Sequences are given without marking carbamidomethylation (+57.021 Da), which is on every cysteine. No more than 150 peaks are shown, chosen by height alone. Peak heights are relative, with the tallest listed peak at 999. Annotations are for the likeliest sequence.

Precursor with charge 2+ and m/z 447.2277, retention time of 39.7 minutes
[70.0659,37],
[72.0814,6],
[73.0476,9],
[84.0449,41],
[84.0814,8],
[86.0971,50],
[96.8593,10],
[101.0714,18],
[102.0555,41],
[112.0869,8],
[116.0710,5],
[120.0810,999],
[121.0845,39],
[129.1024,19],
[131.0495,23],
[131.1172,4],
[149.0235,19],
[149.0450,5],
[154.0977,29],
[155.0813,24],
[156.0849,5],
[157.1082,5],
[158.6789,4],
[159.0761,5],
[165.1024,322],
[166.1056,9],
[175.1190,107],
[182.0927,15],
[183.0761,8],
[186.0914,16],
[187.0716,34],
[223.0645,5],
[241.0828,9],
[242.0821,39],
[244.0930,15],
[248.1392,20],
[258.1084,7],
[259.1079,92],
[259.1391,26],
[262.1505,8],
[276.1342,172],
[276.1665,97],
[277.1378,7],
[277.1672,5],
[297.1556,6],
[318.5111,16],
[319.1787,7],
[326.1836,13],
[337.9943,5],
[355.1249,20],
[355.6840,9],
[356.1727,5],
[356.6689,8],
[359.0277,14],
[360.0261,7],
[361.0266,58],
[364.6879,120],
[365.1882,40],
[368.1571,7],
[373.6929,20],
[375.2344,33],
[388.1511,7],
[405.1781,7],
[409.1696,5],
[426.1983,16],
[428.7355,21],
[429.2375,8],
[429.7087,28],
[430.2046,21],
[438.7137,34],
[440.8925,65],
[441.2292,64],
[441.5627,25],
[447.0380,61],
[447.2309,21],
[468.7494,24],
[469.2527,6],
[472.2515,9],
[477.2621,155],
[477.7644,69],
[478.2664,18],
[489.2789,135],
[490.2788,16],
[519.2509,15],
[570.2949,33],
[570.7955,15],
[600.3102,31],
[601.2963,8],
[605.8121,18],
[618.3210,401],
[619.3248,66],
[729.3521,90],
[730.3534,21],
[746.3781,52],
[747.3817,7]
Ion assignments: 175.12 -> y1 +R, 276.17 -> y2 +T, 375.23 -> y3 +V, 489.28 -> y4 +N, 618.32 -> y5 +E, 746.38 -> y6 +Q, 373.69 -> y6^2, 276.13 -> b2 +FQ, 405.18 -> b3 +E, 157.11 -> y1-H2O, 259.14 -> y2-NH3, 472.25 -> y4-NH3, 600.31 -> y5-H2O, 601.30 -> y5-NH3, 729.35 -> y6-NH3, 364.69 -> y6-H2O^2, 259.11 -> b2-NH3, 388.15 -> b3-NH3, 248.14 -> a2, 438.71 -> p-NH3^2, 447.23 -> p^2, 244.09 -> int. EN, 258.11 -> int. QE, 72.08 -> immonium V, 84.04 -> immonium E-H2O, 101.07 -> immonium Q, 102.06 -> immonium E, 112.09 -> immonium R-NH3, 120.08 -> immonium F, 121.08 -> immonium F 13C, 277.14 -> b2 13C, 277.17 -> y2 13C, 365.19 -> y6-H2O^2 13C, 490.28 -> y4 13C, 619.32 -> y5 13C, 730.35 -> y6-NH3 13C, 747.38 -> y6 13C
Candidate: FQENVTR (confidence 99%)
Modified residues: none; Error: +0.6 ppm; Backbone bonds with an ion: 6 of 6; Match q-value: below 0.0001; From protein: Protein HflK (hflK, Q9HUM2); Organism: Pseudomonas aeruginosa; Neutral mass: 892.441 Da

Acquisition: The biological source of the sample is Pseudomonas aeruginosa PAO1. Sample details: strain: PAO1; material: cell lysate; medium: iron-starvation medium. The enzyme used for digestion was trypsin. The instrument was Q Exactive.